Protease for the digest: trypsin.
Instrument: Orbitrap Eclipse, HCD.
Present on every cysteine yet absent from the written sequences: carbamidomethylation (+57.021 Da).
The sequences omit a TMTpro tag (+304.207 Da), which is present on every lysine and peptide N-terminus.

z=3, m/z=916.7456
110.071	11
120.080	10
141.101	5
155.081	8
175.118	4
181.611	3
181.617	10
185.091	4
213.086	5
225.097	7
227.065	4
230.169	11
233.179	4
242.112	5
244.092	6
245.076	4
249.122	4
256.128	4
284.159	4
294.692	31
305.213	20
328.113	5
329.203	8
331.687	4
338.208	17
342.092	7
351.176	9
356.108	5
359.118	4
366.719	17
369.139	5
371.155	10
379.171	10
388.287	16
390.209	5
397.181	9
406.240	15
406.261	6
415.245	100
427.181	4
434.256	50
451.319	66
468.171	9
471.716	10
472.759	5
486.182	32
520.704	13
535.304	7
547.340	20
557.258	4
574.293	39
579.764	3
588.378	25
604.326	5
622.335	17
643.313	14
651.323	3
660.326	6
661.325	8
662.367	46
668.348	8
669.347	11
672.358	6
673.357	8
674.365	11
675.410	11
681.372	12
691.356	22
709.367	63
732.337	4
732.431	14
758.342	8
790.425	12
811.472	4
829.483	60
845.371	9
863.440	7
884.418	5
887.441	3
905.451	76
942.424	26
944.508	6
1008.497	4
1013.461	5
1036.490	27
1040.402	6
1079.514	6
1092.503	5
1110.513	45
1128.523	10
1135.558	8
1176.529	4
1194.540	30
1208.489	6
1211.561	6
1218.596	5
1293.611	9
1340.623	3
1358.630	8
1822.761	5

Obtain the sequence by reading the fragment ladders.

Precursor: m/z 916.7456; charge: 3+; neutral mass: 2747.215 Da.

With water plus a proton (19.018) as the starting point, the y ladder from the C-terminus reads:
y1 451.319: +432.301 = K(+304.21)
y2 588.378: +137.059 = H
y3 675.410: +87.032 = S
y4 732.431: +57.021 = G
y5 829.483: +97.052 = P
y6 944.508: +115.025 = D
From: last y ion; to: whole peptide (MH+); difference: 1803.71 = a gap, not read here

With a proton (1.007) as the starting point, the b ladder from the N-terminus reads:
b1 434.256: +433.249 = E with the terminal +304.21
b2 547.340: +113.084 = L/I
b3 662.367: +115.027 = D
b4 790.425: +128.058 = Q
b5 905.451: +115.026 = D
b6 1036.490: +131.039 = M
b7 1135.558: +99.068 = V

The complement of y 944.508 lies 669.16 from b 1135.558: a gap, not read here

Result: ELDQDMV(669.16 Da)DPGSHK, incomplete where a mass is shown. Read L as L or I.

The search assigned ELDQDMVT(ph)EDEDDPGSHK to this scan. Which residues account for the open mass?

T(ph)EDED accounts for the 669.16 gap (calc. 669.153).
Total: 2747.213 Da calculated, 2747.215 Da from the precursor.

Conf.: firm, 99%
Peak assignments: 110.071 is imm(H), 155.081 is internal PG, 185.091 is internal DP-CO, 213.086 is internal DP, 225.097 is internal SH, 227.065 is internal ED-H2O, 242.112 is internal PGS, 244.092 is internal DQ, 245.076 is internal ED, 294.692 is y2++, 305.213 is whole tag, 328.113 is internal DDP, 329.203 is y3-H2O++, 338.208 is y3++, 359.118 is internal DQD, 366.719 is y4++, 379.171 is internal PGSH, 406.240 is y5-H2O++, 406.261 is a1, 415.245 is y5++, 434.256 is b1, 451.319 is y1, 472.759 is y6++, 547.340 is b2, 588.378 is y2, 662.367 is b3, 675.410 is y3, 732.431 is y4, 758.342 is y11-H3PO4++, 790.425 is b4, 811.472 is y5-H2O, 829.483 is y5, 887.441 is b5-H2O, 905.451 is b5, 944.508 is y6, 1008.497 is a6, 1036.490 is b6, 1135.558 is b7, 1218.596 is b8-H3PO4